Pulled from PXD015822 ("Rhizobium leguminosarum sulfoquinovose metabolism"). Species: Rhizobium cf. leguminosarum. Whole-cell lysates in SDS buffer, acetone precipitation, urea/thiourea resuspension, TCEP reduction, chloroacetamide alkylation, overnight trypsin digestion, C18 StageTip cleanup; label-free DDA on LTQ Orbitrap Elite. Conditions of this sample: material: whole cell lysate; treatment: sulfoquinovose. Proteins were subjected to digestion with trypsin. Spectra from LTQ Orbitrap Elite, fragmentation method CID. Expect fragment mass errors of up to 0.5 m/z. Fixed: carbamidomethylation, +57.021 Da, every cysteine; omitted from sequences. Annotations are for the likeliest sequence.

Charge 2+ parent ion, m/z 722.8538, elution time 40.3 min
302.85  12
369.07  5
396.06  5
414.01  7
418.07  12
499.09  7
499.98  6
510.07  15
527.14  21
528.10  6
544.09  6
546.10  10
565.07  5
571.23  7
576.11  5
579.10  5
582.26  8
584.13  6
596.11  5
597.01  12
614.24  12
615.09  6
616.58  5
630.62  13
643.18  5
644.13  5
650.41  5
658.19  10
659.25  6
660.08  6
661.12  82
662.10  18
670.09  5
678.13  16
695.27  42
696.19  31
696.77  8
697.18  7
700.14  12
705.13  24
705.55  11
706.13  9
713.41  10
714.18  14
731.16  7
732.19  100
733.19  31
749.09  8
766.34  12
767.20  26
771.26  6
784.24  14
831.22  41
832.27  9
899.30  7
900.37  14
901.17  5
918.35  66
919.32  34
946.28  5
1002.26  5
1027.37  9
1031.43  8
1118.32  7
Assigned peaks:
418.07	y3 +DQR
546.10	y4 +Q
661.12	y5 +N[+0.9840]
732.19	y6 +A
831.22	y7 +V
918.35	y8 +S
1031.43	y9 +L
630.62	y11^2 +DN
414.01	b4
527.14	b5 +L
614.24	b6 +S
784.24	b8 +VA
899.30	b9 +N[+0.9840]
1027.37	b10 +Q
643.18	y5-H2O
644.13	y5-NH3
900.37	y8-H2O
396.06	b4-H2O
510.07	b5-NH3
596.11	b6-H2O
695.27	b7-H2O
766.34	b8-H2O
767.20	b8-NH3
499.09	a5
615.09	b6+i
662.10	y5+i
733.19	y6+i
832.27	y7+i
919.32	y8+i
Peptide: ALDNLSVAN[+0.9840]QDQR, very likely, 95%
Monoisotopic mass: 1443.6954 Da
Precursor error: -1.6 ppm
Order not fixed by the main ion series: A1-L2, D3-N4, D11-R13